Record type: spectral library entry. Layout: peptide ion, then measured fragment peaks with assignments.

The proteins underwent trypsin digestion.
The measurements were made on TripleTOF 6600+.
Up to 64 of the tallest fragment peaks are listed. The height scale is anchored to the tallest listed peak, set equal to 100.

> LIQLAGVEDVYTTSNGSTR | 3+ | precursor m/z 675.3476
129.101 : 51,
136.075 : 62 (immonium Y),
175.120 : 7 (y1),
199.181 : 34 (a2),
227.067 : 7 (int ED-18),
227.176 : 19 (b2),
228.171 : 18,
242.153 : 13,
245.076 : 9 (int ED),
265.120 : 10 (int YT),
270.177 : 6,
275.207 : 6,
341.256 : 9,
355.233 : 33 (b3),
388.292 : 6,
401.168 : 10 (int GVED),
420.223 : 23 (y4),
426.280 : 8,
454.285 : 8,
468.319 : 12 (b4),
472.203 : 11,
484.723 : 6 (y9-18^2+),
493.728 : 8 (y9^2+),
500.233 : 8,
501.373 : 7,
534.262 : 38 (y5),
539.357 : 30 (b5),
571.267 : 8,
596.372 : 14 (b6),
621.294 : 66 (y6),
695.445 : 31 (b7),
705.304 : 8 (y7-17),
722.344 : 82 (y7),
729.483 : 10,
734.333 : 8 (y14-18^2+),
761.348 : 11,
787.360 : 13,
795.393 : 8,
806.348 : 13 (y8-17),
812.422 : 9,
822.447 : 11,
823.388 : 100 (y8),
824.487 : 13 (b8),
826.412 : 7 (y16-18^2+),
858.516 : 12,
898.998 : 9,
925.498 : 7,
935.534 : 8,
939.516 : 59 (b9),
968.438 : 17 (y9-18),
986.454 : 99 (y9),
987.567 : 13,
1020.580 : 10 (b10-18),
1038.580 : 48 (b10),
1085.518 : 7 (y10),
1088.620 : 14,
1200.534 : 9 (y11),
1202.639 : 7,
1329.588 : 8 (y12),
1372.773 : 8,
1449.648 : 6,
1535.831 : 10,
1683.890 : 14,
1795.979 : 34
Confidence: 0.99